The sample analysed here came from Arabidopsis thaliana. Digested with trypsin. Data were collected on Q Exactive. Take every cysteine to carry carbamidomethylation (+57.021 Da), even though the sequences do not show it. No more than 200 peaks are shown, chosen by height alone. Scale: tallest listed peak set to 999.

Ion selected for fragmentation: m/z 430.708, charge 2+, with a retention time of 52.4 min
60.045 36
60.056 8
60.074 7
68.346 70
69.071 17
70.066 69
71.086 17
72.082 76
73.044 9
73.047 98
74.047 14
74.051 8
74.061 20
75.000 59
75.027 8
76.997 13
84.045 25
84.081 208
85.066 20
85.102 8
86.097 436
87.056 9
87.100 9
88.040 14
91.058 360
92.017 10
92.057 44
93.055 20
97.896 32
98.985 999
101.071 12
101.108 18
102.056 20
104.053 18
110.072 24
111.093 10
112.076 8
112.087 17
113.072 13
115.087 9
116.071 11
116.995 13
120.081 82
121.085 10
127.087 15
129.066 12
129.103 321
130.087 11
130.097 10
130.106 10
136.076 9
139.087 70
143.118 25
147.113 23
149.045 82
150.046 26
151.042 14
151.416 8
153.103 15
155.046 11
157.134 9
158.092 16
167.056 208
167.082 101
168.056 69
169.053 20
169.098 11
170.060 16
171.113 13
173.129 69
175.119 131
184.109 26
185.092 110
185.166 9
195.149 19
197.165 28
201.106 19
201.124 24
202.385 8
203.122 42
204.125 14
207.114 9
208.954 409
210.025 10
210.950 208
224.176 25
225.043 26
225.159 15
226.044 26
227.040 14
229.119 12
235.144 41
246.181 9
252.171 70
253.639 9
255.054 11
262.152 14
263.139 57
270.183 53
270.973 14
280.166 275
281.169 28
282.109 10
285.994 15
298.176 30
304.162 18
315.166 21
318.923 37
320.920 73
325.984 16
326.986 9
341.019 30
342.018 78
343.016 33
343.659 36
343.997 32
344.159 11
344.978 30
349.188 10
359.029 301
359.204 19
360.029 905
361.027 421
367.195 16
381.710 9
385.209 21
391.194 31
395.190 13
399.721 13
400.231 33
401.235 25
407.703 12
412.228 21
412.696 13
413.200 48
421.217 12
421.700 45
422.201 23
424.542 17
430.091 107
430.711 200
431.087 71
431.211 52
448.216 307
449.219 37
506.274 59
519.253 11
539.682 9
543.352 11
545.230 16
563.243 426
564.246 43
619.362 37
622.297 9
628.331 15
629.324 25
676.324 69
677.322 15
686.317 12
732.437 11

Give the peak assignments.
| m/z | ion |
|---|---|
| 175.119 | y1 +R |
| 262.152 | y2 +S |
| 448.216 | y4 +AD |
| 563.243 | y5 +D |
| 201.124 | b2 +LS |
| 298.176 | b3 +P |
| 413.200 | b4 +D |
| 158.092 | y1-NH3 |
| 545.230 | y5-H2O |
| 280.166 | b3-H2O |
| 395.190 | b4-H2O |
| 173.129 | a2 |
| 270.183 | a3 |
| 385.209 | a4 |
| 421.700 | parent-H2O++ |
| 430.711 | parent++ |
| 60.045 | S immonium |
| 70.066 | P immonium |
| 86.097 | L/I immonium |
| 88.040 | D immonium |
| 112.087 | R-NH3 immonium |
| 87.100 | L/I immonium iso1 |
| 281.169 | b3-H2O iso1 |
| 422.201 | parent-H2O++ iso1 |
| 431.211 | parent++ iso1 |
| 449.219 | y4 iso1 |
| 564.246 | y5 iso1 |

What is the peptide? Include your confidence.
1. LSPDADSR [highly likely, 90%]

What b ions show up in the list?
b2, b3 and b4.